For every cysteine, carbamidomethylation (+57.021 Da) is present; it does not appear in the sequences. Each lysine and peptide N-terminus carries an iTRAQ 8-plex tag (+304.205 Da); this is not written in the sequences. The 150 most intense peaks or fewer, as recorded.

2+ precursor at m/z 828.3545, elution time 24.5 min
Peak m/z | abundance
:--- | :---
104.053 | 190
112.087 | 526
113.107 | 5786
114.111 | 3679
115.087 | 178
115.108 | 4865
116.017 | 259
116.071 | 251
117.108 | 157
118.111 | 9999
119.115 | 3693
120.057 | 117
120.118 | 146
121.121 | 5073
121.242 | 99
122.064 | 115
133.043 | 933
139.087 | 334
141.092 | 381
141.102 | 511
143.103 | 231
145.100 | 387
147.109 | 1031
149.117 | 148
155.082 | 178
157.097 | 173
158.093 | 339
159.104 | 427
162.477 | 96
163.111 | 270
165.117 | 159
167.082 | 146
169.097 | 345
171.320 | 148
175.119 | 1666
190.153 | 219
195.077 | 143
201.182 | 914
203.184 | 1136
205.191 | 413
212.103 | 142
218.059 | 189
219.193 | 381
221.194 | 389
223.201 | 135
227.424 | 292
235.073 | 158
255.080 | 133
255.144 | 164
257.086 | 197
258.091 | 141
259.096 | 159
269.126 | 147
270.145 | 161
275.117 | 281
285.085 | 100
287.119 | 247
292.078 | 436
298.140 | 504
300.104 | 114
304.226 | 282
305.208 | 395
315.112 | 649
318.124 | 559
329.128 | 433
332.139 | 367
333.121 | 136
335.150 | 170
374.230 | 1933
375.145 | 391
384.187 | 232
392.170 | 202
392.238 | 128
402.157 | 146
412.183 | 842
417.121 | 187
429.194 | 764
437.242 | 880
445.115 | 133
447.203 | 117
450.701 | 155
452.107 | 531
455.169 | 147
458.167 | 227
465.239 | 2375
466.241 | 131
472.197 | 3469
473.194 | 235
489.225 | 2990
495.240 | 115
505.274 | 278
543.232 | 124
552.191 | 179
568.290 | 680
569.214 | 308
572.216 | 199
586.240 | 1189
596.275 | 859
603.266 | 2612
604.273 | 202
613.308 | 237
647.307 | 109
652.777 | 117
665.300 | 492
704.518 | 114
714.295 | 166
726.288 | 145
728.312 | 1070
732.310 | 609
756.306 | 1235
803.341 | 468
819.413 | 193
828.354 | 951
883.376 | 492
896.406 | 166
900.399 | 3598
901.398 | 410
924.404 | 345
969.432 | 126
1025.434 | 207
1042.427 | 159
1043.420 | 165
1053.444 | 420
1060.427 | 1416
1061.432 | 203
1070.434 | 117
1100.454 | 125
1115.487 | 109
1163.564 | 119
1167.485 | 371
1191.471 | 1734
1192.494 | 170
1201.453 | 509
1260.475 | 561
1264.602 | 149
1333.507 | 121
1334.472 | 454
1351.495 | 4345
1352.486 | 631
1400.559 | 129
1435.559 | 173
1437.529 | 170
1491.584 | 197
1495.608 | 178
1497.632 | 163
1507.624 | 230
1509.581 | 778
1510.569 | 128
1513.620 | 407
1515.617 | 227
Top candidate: CMCPAENPGCR (confidence 0.99)
Modifications: only the fixed ones; Error: -2.8 ppm; Organism: Capra hircus; Neutral mass: 1654.694 Da; Stretches of unproven order: none
Ion assignments:
imm(M)	104.053
imm(R-NH3)	112.087
tag reporter	113.107
tag reporter	114.111
tag reporter	115.108
tag reporter	117.108
tag reporter	118.111
tag reporter	119.115
tag reporter	120.118
tag reporter	121.121
imm(C(cam))	133.043
int PA-CO	141.102
int PG	155.082
y1-NH3+	158.093
int PA	169.097
y1+	175.119
int NP	212.103
int GC	218.059
int CP	258.091
int MC	292.078
int PAE	298.140
int PGC	315.112
y2-NH3+	318.124
int CPA	329.128
y2+	335.150
y3-NH3+	375.145
y3+	392.170
int PAEN	412.183
a1+	437.242
y8++	450.701
int CPAE	458.167
b1+	465.239
b1+ iso1	466.241
y4-NH3+	472.197
y4+	489.225
a2+	568.290
y5-NH3+	586.240
b2+	596.275
y5+	603.266
y5+ iso1	604.273
y6-H2O+	714.295
a3+	728.312
y6+	732.310
b3+	756.306
y7+	803.341
precursor++	828.354
y8-NH3+	883.376
a5+	896.406
y8+	900.399
y8+ iso1	901.398
b5+	924.404
y9-H2O+	1042.427
y9-NH3+	1043.420
b6+	1053.444
y9+	1060.427
y9+ iso1	1061.432
b7+	1167.485
y10+	1191.471

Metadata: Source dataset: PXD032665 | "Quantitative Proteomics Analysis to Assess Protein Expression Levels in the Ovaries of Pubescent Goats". This sample is of Capra hircus origin. The sample: strain: Anhui white goat; material: ovary; itraq mix: prepubertal and pubertal ovaries. The proteins underwent trypsin digestion. Measured on Q Exactive HF.